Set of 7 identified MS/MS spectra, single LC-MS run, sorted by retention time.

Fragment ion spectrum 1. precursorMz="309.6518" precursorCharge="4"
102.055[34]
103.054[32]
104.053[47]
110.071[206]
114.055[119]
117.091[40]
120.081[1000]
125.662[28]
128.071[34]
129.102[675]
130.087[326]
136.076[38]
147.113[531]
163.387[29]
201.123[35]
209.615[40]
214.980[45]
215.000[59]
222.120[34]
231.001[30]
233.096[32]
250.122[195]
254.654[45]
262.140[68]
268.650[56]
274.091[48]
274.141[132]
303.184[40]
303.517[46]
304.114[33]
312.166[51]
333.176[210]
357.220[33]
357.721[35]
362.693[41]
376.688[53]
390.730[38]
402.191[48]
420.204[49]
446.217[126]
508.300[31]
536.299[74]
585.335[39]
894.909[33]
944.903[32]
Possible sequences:
* LREHSESFCK, probability 99%
Matched intensity: 67%
Species: Mus musculus
Measured neutral mass: 1234.578 Da
Identified fragments:
* 102.055 = immonium E
* 110.071 = immonium H
* 120.081 = immonium F
* 129.102 = y1-H2O
* 130.087 = y1-NH3
* 147.113 = y1
* 233.096 = y2-NH3
* 250.122 = y2
* 268.650 = b4++
* 304.114 = int. SES
* 312.166 = b5++
* 376.688 = b6++
* 420.204 = b7++
* 508.300 = a4
* 536.299 = b4

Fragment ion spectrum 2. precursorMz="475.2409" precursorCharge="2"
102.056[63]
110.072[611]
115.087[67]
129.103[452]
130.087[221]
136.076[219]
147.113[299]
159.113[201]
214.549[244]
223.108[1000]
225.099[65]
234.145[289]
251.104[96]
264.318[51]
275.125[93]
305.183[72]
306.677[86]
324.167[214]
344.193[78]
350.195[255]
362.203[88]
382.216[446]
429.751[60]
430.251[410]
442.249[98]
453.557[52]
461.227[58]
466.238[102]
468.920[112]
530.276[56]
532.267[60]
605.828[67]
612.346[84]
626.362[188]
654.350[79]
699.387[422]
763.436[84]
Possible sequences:
* KSWQDASK, probability 90%
Matched intensity: 21%
Species: Mus musculus
Measured neutral mass: 948.467 Da
Identified fragments:
* 129.103 = y1-H2O
* 130.087 = y1-NH3
* 147.113 = y1
* 234.145 = y2
* 305.183 = y3
* 466.238 = p-H2O++
* 530.276 = b4

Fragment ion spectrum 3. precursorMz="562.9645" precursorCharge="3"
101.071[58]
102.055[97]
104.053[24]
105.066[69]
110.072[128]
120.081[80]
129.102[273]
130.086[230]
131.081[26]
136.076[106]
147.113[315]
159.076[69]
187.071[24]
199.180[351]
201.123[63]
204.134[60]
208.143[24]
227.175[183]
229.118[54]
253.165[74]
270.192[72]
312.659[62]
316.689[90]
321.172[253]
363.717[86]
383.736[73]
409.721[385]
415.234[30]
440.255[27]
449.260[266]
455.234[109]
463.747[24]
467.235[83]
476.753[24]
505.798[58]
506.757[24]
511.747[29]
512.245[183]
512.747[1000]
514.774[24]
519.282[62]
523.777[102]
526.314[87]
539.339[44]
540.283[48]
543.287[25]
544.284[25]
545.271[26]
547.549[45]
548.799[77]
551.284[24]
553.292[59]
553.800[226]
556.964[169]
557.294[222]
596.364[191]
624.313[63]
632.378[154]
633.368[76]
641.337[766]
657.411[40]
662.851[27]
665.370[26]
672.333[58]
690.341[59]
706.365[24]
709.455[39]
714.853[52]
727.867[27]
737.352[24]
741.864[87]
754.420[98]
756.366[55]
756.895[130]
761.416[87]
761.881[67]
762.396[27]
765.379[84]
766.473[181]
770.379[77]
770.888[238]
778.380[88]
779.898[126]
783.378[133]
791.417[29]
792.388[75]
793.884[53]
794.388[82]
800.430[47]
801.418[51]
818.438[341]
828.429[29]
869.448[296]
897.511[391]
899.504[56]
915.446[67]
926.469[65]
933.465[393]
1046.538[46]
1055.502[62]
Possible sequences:
* LRQQDLDGELRSEK, probability 99%
Matched intensity: 49%
Measured neutral mass: 1685.872 Da
Identified fragments:
* 101.071 = immonium Q
* 102.055 = immonium E
* 129.102 = y1-H2O
* 130.086 = y1-NH3
* 147.113 = y1
* 159.076 = int. GE-CO
* 187.071 = int. GE
* 201.123 = int. DL-CO
* 229.118 = int. DL
* 253.165 = b2-NH3
* 270.192 = b2
* 312.659 = b5-NH3++
* 316.689 = y5++
* 321.172 = b5++
* 409.721 = y7++
* 467.235 = y8++
* 514.774 = y9-H2O++
* 519.282 = y4
* 523.777 = y9++
* 526.314 = b4
* 556.964 = p-H2O+++
* 557.294 = p-NH3+++
* 624.313 = b5-NH3
* 632.378 = y5
* 641.337 = b5
* 662.851 = b11++
* 706.365 = b12++
* 754.420 = b6
* 761.416 = y6
* 761.881 = b13-H2O++
* 770.888 = b13++
* 800.430 = y7-H2O
* 801.418 = y7-NH3
* 818.438 = y7
* 869.448 = b7
* 915.446 = y8-H2O
* 926.469 = b8
* 933.465 = y8
* 1046.538 = y9
* 1055.502 = b9
Likely also present: LIMGIGHRVK, 2+, precursor 562.34. Ions: b2 227.175, y4 539.339, y5 596.364, y7 766.473, y8 897.511

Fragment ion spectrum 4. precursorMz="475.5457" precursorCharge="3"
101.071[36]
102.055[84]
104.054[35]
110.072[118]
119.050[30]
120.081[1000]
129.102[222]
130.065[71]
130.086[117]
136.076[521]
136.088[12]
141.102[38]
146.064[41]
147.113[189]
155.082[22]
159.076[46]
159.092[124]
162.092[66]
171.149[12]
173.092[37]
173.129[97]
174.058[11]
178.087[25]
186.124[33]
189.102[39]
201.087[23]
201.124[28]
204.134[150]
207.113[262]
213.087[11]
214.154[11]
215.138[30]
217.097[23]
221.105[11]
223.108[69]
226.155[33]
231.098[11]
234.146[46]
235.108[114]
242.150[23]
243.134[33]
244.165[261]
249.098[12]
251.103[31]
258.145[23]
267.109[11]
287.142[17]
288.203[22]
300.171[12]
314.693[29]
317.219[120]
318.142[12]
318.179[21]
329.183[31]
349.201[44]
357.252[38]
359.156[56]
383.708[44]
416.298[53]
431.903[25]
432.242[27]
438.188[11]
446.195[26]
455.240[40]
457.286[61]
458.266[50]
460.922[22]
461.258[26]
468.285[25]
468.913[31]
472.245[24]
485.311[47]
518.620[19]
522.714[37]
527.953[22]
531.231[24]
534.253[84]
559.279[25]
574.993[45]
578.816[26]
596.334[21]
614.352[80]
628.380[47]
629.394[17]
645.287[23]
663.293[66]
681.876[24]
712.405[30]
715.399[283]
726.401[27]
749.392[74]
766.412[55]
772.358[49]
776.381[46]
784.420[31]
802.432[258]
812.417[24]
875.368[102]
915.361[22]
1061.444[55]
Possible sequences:
* YSIWCSTEHGNK, probability 90%
Matched intensity: 27%
Measured neutral mass: 1423.615 Da
Identified fragments:
* 102.055 = immonium E
* 110.072 = immonium H
* 129.102 = y1-H2O
* 130.086 = y1-NH3
* 136.076 = immonium Y
* 147.113 = y1
* 159.092 = immonium W
* 223.108 = a2
* 251.103 = b2
* 318.179 = y3
* 438.188 = y8++
* 455.240 = y4
* 522.714 = y9-NH3++
* 531.231 = y9++
* 772.358 = y7
* 875.368 = y8
* 1061.444 = y9
Likely also present: FSTEQLPK, 2+, precursor 475.25. Ions: b2 235.108, y2 244.165, y3 357.252, y4 485.311, y5 614.352, y6 715.399, y7 802.432

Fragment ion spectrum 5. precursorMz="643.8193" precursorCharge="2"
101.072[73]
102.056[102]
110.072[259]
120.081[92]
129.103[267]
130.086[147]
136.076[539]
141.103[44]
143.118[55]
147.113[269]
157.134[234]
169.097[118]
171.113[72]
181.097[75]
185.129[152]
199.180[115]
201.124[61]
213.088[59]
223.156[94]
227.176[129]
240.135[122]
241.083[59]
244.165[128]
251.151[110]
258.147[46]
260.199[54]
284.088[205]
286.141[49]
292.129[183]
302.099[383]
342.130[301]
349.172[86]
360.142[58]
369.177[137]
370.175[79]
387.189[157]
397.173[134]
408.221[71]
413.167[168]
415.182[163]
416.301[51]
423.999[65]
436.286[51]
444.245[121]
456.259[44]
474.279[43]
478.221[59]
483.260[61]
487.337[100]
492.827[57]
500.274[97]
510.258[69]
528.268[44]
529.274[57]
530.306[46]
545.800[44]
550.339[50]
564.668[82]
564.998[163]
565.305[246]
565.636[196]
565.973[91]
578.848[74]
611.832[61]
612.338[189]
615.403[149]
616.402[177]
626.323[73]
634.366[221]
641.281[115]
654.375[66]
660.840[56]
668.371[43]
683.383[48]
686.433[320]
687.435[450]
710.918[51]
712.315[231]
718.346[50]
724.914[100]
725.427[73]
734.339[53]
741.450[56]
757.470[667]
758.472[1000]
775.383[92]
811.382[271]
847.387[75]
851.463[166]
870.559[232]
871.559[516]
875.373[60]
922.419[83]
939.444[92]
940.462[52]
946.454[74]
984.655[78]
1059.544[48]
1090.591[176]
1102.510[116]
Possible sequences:
* ALYQVAYESDK, probability 99%
Matched intensity: 20%
Species: Mus musculus
Measured neutral mass: 1285.624 Da
Identified fragments:
* 101.072 = immonium Q
* 102.056 = immonium E
* 129.103 = y1-H2O
* 130.086 = y1-NH3
* 136.076 = immonium Y
* 147.113 = y1
* 157.134 = a2
* 185.129 = b2
* 349.172 = y3
* 478.221 = y4
* 641.281 = y5
* 712.315 = y6
* 811.382 = y7
* 922.419 = y8-NH3
* 939.444 = y8
* 1102.510 = y9
Likely also present: EGDLLAAQARLK, 2+, precursor 642.87. Ions: y2 260.199, b3 302.099, b4 415.182, y3 416.301, y4 487.337, b5 528.268, y6 686.433, y7 757.470, y8 870.559

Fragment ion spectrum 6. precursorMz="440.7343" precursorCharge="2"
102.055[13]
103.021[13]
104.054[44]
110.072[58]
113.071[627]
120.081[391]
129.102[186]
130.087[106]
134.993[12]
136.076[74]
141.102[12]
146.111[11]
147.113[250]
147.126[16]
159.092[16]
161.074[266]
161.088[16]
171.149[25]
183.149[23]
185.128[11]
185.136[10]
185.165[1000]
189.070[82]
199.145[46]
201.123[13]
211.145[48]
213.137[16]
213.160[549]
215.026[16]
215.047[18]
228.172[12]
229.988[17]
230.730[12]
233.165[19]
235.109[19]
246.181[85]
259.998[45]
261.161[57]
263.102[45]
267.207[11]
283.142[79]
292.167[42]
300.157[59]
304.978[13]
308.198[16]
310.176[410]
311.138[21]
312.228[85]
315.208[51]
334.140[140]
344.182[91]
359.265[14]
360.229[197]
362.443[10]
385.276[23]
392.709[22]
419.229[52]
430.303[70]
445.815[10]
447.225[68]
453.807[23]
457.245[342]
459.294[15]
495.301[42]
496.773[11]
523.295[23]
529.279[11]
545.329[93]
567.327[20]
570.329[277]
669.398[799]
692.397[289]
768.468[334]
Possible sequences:
* GMFDALVK, probability 99%
Matched intensity: 27%
Species: Mus musculus
Measured neutral mass: 879.454 Da
Identified fragments:
* 104.054 = immonium M
* 120.081 = immonium F
* 129.102 = y1-H2O
* 130.087 = y1-NH3
* 147.113 = y1
* 161.074 = a2
* 189.070 = b2
* 228.172 = y2-H2O
* 246.181 = y2
* 300.157 = int. DAL
* 334.140 = int. FDA
* 359.265 = y3
* 430.303 = y4
* 447.225 = int. FDAL
* 545.329 = y5
* 692.397 = y6
Likely also present: IVVLFYK, 2+, precursor 441.28. Ions: b2 213.160, y2 310.176, b3 312.228, y3 457.245, y4 570.329, y5 669.398, y6 768.468

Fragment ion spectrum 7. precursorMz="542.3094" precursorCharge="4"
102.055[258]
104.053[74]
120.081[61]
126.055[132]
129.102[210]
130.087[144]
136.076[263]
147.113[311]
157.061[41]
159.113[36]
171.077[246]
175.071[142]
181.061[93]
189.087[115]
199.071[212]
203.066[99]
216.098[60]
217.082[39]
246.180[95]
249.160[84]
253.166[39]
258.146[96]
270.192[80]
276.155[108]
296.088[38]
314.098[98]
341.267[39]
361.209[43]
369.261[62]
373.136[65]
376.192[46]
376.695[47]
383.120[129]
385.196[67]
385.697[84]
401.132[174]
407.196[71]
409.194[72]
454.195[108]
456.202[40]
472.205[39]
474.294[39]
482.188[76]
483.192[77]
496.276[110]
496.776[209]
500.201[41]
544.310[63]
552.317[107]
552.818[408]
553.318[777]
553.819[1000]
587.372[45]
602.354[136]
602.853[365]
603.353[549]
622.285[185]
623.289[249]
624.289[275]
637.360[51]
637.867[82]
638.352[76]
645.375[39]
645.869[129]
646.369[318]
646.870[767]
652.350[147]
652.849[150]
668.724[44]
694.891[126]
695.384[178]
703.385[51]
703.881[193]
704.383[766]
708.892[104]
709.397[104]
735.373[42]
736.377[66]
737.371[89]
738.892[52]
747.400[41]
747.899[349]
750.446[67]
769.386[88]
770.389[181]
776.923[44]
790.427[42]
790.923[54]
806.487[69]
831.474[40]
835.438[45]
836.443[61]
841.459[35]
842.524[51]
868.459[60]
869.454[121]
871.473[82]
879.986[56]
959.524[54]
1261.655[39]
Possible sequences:
* YAVRFIPRENGIYLIDVK, probability 90%
Matched intensity: 15%
Species: Mus musculus
Measured neutral mass: 2165.208 Da
Identified fragments:
* 102.055 = immonium E
* 120.081 = immonium F
* 129.102 = y1-H2O
* 130.087 = y1-NH3
* 136.076 = immonium Y
* 147.113 = y1
* 246.180 = y2
* 361.209 = y3
* 474.294 = y4
* 587.372 = y5
* 652.350 = b11++
* 652.849 = b11++ isotope
* 708.892 = b12++
* 709.397 = b12++ isotope
* 750.446 = y6
* 790.427 = b13++
* 790.923 = b13++ isotope

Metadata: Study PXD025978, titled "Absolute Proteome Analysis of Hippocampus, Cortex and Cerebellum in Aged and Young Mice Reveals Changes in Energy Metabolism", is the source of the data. Derived from Mus musculus. Label-free total protein approach proteomics comparing young (1 month) and aged (22 month) mouse brains. Hippocampus, frontal cortex and cerebellum from five animals per age group were analysed to assess age-related changes in energy metabolism and neurotransmission proteins. Sample details: strain: C57BL/10J; extract: SDS lysate, MED FASP LysC and trypsin digest. Proteolysis was carried out with trypsin. Fragment spectra were generated by HCD and measured on Q Exactive HF.